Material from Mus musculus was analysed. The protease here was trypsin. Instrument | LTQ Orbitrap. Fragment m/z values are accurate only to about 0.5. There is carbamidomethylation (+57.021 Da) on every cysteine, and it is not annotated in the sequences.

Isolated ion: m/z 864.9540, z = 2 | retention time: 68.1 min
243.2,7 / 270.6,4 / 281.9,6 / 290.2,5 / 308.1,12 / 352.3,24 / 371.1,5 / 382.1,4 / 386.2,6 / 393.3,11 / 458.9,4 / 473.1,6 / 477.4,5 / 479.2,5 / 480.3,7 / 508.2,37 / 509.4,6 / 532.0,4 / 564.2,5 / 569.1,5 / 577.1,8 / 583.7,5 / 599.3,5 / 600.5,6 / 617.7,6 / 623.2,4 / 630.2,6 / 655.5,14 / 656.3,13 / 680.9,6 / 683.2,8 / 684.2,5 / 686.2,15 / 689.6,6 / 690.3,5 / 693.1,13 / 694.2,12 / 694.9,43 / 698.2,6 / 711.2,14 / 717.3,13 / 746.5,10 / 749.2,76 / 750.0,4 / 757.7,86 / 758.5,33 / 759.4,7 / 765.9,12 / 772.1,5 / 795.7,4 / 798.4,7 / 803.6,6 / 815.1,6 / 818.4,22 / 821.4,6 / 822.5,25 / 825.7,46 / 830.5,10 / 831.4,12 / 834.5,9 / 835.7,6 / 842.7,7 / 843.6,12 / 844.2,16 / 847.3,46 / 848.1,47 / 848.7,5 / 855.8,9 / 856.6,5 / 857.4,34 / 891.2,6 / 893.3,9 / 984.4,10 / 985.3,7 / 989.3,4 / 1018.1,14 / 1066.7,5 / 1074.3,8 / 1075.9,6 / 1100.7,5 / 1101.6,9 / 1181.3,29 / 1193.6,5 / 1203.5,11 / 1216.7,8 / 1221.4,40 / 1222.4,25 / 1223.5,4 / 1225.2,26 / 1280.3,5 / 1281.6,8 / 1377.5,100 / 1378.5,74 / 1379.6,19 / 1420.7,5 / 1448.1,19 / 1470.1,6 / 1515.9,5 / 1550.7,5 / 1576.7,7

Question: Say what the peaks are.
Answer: y2 at 281.9, b3 at 352.3, y4 at 508.2, y4 iso1 at 509.4, y5 at 655.5, a6 at 683.2, b6-H2O at 693.1, b6 at 711.2, y12 2+ at 757.7, b7 at 798.4, y6 at 818.4, parent-H2O 2+ at 855.8, b8-H2O at 893.3, b9 at 1074.3, y9 at 1181.3, a10 at 1193.6, b10-H2O at 1203.5, b10 at 1221.4, b10 iso1 at 1222.4, y11 at 1377.5, y11 iso1 at 1378.5, b13 at 1576.7

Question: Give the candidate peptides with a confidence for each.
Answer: {"ITHPVYSLYFPEEK(+6.02)": "almost certain"}

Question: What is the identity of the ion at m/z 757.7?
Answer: It is y12 2+ at m/z 757.7: the last 12 residues (HPVYSLYFPEEK), charge 2+.

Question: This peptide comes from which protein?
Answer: Translocation protein SEC63 homolog (Sec63, Q8VHE0), residues 634 to 647.

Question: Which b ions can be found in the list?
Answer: b3, b6, b7, b9, b10 and b13.